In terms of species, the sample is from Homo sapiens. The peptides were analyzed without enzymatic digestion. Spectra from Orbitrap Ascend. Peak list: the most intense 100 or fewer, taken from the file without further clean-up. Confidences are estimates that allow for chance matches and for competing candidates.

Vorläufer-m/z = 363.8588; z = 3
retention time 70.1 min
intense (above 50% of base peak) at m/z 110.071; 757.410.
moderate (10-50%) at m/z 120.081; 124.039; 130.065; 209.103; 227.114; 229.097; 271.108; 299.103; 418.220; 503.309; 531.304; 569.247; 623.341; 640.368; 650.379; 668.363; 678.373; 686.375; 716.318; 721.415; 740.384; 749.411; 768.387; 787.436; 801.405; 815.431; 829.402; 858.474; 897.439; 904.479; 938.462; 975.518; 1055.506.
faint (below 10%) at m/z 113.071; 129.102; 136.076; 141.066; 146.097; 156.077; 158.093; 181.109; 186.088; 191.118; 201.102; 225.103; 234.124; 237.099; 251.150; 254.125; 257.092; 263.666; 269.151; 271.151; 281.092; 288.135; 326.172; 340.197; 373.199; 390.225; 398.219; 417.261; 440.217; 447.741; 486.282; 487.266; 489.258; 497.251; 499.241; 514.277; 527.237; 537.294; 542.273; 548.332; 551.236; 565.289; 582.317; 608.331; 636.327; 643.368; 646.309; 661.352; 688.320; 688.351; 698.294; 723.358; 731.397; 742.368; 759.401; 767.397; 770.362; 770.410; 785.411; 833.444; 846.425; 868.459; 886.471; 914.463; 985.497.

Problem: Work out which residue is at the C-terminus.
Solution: Alanine (A)

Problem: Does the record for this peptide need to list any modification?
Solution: No reportable modification.

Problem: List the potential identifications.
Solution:
- NAFNRFLHA (confident)

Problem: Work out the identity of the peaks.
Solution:
  110.07 immonium H
  757.41 y(6)+
  120.08 immonium F
  531.30 NRFL internal
  740.38 y(6)-NH3+
  227.11 y(2)+
  904.48 y(7)+
  418.22 FNR internal
  209.10 y(2)-H2O+
  975.52 y(8)+
  643.37 y(5)+
  158.09 a(2)+
  565.29 FNRF internal
  340.20 y(3)+
  489.26 AFNR internal
  487.27 y(4)+
  398.22 FLH internal
  846.43 b(7)-NH3+
  186.09 b(2)+
  417.26 RFL internal

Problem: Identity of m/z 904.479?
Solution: Ion y(7)+ is the peak at m/z 904.479: the last 7 residues (FNRFLHA), charge 1+.

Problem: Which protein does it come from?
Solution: Vacuolar protein sorting-associated protein 28 homolog (VPS28, Q9UK41), residues 213 to 221.

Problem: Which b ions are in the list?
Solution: b2.

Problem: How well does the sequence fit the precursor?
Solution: +2.8 ppm, based on a calculated m/z of 363.8578.